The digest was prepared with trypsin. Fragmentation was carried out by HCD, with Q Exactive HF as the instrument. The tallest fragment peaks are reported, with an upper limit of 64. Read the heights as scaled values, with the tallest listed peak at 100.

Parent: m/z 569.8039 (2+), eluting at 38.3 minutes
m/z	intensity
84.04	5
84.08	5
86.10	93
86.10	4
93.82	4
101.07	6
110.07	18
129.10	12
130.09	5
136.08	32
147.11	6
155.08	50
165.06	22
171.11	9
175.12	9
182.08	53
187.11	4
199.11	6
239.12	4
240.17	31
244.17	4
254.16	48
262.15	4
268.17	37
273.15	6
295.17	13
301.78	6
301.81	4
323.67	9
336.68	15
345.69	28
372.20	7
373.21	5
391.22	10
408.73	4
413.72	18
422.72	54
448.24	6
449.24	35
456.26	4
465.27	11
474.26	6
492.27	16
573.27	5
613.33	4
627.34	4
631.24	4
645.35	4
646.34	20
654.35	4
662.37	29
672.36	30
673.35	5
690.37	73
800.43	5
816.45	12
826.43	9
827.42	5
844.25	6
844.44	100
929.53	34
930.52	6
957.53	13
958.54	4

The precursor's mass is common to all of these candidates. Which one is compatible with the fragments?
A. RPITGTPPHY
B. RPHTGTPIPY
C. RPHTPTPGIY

Pick C, RPHTPTPGIY.

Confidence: 0.99
Fragment ions:
86.10,imm. L/I
110.07,imm. H
136.08,imm. Y
155.08,internal PG
171.11,internal GI
182.08,y(1)
199.11,internal TP
239.12,internal HT
254.16,b(2)
268.17,internal PGI
295.17,y(2)
336.68,b(6)-H2O(2+)
345.69,b(6)(2+)
373.21,b(3)-H2O
391.22,b(3)
413.72,b(8)-H2O(2+)
422.72,b(8)(2+)
449.24,y(4)
474.26,b(4)-H2O
492.27,b(4)
662.37,a(6)
672.36,b(6)-H2O
690.37,b(6)
816.45,a(8)
826.43,b(8)-H2O
827.42,b(8)-NH3
844.44,b(8)
929.53,a(9)
957.53,b(9)